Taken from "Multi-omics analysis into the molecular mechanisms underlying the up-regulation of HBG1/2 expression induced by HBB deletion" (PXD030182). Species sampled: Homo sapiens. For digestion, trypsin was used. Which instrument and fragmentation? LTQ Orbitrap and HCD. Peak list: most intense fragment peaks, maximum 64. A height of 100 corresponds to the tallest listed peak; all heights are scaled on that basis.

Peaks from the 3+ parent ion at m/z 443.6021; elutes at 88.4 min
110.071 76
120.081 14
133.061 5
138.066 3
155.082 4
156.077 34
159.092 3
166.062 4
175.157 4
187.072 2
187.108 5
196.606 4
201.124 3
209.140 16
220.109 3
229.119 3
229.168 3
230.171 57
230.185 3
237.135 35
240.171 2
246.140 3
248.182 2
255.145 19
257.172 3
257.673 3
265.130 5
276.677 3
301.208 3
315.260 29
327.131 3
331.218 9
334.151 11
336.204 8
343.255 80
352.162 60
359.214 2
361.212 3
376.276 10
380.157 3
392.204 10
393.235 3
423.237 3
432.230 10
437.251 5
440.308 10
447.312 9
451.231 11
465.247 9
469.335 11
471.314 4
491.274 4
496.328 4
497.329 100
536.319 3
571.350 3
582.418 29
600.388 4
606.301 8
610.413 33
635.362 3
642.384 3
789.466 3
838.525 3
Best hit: (tmt)-LPGLIDVHVH
Assignment confidence: 0.99
Alternatives: none close
Molecular formula: C59[13C]4H102N15[15N]O15
Calculated monoisotopic mass: 1327.7815 Da
Precursor mass error: +2.2 ppm
Share of listed intensity explained: 78%
Protein: Multifunctional protein CAD (CAD, P27708)
Location: 1464-1473
Specificity: one end was not made by the enzyme
Order not shown by the fragments: none
Annotation:
| m/z | ion |
|---|---|
| 497.33 | b3 |
| 343.26 | b1 |
| 110.07 | imm. H |
| 352.16 | DVH internal |
| 230.17 | cleaved tag |
| 237.14 | y2-H2O |
| 156.08 | y1 |
| 610.41 | b4 |
| 582.42 | a4 |
| 315.26 | a1 |
| 255.15 | y2 |
| 451.23 | DVHV internal |
| 469.34 | a3 |
| 440.31 | b2 |
| 392.20 | y3 |
| 465.25 | IDVH internal |
| 606.30 | y5 |
| 336.20 | VHV internal |
| 491.27 | y4 |
| 155.08 | PG internal |
| 196.61 | y3^2+ |
| 838.53 | b6 |
| 138.07 | y1-H2O |
| 201.12 | ID-CO internal |
| 229.12 | ID internal |
| 246.14 | y4^2+ |